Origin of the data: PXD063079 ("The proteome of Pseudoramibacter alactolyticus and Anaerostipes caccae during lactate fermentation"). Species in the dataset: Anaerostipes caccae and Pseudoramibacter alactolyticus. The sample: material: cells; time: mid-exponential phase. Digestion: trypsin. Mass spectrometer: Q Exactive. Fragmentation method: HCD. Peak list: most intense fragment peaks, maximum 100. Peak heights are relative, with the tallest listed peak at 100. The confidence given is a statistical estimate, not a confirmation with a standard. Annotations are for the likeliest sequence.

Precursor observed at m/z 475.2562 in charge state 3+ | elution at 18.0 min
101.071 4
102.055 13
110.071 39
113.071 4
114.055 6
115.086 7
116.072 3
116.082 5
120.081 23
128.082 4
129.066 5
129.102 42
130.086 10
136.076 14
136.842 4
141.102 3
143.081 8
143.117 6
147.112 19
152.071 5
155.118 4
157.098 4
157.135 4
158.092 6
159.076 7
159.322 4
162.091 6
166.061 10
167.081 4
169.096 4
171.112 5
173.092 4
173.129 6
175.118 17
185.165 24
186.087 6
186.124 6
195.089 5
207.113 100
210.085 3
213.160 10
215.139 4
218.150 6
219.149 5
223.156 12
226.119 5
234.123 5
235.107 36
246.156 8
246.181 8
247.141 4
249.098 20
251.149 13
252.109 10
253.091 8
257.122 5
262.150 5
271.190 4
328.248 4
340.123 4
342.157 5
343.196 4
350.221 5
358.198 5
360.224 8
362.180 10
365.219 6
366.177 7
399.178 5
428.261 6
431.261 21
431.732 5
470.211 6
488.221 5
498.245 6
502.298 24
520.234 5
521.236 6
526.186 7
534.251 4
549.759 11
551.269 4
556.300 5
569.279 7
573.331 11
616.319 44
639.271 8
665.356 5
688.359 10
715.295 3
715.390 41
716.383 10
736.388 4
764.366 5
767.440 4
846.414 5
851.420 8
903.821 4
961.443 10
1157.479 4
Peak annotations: 110.071 imm. H | 129.102 y1-H2O | 130.086 y1-NH3 | 147.112 y1 | 185.165 a2 | 213.160 b2 | 246.181 y2 | 257.122 internal-AAN | 340.123 internal-HDS | 343.196 y3-NH3 | 360.224 y3 | 366.177 internal-IHD | 431.261 y4 | 502.298 y5 | 549.759 y11++ | 556.300 y6-NH3 | 573.331 y6 | 665.356 b6 | 688.359 y7 | 736.388 b7 | 846.414 y9 | 851.420 b8 | 961.443 y10
ID: IVIHDSADAAANVK
Assignment confidence: confident, 99%
PTMs: none; Explained intensity: 30%; Cleavages seen: 12 of 13; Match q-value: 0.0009; Source protein: Uncharacterized protein (HMP0721_1535, E6MHQ0); Organism: Pseudoramibacter alactolyticus